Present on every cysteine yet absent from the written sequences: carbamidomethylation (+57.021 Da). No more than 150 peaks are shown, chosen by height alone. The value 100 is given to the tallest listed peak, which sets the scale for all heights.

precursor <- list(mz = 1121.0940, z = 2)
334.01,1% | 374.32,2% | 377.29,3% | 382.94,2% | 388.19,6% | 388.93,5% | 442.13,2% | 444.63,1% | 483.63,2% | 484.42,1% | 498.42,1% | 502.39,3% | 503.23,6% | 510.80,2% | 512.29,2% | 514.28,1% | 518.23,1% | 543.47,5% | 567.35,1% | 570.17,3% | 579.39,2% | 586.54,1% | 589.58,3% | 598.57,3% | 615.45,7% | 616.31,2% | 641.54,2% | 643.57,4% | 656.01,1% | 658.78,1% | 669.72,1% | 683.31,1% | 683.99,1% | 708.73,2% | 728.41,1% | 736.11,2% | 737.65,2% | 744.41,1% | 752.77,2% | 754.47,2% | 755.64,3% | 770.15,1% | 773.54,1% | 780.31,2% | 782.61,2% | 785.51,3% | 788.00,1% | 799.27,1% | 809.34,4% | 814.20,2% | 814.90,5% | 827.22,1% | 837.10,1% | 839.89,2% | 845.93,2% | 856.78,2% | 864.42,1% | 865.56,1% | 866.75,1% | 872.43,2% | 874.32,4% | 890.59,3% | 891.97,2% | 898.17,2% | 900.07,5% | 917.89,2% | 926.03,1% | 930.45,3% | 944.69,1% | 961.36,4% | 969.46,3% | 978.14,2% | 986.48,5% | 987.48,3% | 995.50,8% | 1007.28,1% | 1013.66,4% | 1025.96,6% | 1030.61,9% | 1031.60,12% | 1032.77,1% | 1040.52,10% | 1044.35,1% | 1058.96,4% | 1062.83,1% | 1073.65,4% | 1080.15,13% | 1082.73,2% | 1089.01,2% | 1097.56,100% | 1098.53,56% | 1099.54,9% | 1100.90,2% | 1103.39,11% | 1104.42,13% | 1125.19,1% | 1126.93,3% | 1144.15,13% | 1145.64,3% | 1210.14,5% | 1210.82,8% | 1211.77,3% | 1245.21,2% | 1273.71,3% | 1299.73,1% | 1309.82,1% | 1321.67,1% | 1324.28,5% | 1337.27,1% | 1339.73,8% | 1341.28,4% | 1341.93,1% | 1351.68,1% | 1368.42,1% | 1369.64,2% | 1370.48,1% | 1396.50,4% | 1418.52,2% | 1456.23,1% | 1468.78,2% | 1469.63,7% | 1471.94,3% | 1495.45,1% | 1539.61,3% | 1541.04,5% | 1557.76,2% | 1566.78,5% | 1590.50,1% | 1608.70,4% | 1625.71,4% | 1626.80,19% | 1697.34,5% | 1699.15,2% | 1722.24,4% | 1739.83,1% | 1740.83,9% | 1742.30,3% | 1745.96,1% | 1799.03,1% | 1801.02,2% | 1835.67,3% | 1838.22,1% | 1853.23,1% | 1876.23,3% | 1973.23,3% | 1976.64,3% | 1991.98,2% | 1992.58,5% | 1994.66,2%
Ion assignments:
| m/z | ion |
|---|---|
| 388.19 | y4 |
| 502.39 | y5 +N |
| 785.51 | y8 +GLI |
| 872.43 | y9 +S |
| 1097.56 | y11 +PQ |
| 1210.82 | y12 +L |
| 1339.73 | y13 +E |
| 900.07 | y18^2 |
| 1031.60 | b10 |
| 1013.66 | b10-H2O |
| 874.32 | a9 |
| 1626.80 | y16 or b16 |
| 1032.77 | b10 isotope |
| 1098.53 | y11 isotope |
| 1211.77 | y12 isotope |
Best match: LITN(deam)TASAEELPQSGLINGVGR
Estimated confidence: leaning

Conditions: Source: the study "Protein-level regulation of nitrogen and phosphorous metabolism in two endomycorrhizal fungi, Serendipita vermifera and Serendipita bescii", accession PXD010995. This sample is of Serendipita vermifera MAFF 305830 origin. Conditions of this sample: method: 2D LC-MS/MS, LTQ Orbitrap. enzyme=trypsin. Fragment tolerance: 0.5 m/z.